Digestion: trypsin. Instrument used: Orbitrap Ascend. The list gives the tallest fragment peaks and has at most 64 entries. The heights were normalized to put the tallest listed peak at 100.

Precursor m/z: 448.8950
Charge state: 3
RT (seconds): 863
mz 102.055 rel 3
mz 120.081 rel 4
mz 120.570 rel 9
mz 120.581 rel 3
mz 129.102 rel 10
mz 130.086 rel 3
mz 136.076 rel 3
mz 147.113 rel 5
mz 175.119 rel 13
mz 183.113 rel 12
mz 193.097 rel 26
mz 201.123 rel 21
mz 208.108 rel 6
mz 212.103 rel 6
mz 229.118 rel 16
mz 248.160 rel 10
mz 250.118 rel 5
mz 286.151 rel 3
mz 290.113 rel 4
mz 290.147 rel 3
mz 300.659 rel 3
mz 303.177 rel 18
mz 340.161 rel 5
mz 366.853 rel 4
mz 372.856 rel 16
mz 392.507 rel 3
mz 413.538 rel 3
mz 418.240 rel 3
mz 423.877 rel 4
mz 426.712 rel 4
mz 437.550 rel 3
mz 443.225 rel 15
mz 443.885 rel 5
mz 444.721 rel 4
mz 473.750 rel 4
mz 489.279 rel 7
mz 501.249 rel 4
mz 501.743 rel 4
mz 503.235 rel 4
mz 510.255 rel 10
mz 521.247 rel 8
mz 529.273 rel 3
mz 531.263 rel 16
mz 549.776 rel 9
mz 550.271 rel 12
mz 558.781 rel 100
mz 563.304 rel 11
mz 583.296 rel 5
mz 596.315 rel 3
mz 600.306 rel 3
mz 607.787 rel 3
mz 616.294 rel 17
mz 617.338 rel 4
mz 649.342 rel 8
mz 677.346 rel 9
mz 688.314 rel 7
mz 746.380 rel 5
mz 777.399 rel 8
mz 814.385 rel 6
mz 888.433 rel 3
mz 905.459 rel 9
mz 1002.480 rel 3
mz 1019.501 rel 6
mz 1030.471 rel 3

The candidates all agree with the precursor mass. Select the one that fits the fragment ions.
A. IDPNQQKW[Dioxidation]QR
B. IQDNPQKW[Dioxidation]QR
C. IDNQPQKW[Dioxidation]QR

IDPNQQKW[Dioxidation]QR, candidate A. Count of matched b and y ions: 11 for A, 6 for B and 8 for C.

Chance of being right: 90%
Peak assignments: 175.119 [y1], 201.123 [a2], 212.103 [PN internal], 229.118 [b2], 286.151 [y2-NH3], 303.177 [y2], 340.161 [PNQ internal], 372.856 [y8^3], 444.721 [y6-NH3^2], 501.743 [y7-NH3^2], 503.235 [y3-H2O], 510.255 [y7^2], 521.247 [y3], 558.781 [y8^2], 596.315 [PNQQK internal], 607.787 [y9-NH3^2], 616.294 [y9^2], 649.342 [y4], 777.399 [y5], 814.385 [PNQQKW[Dioxidation] internal], 888.433 [y6-NH3], 905.459 [y6], 1002.480 [y7-NH3], 1019.501 [y7]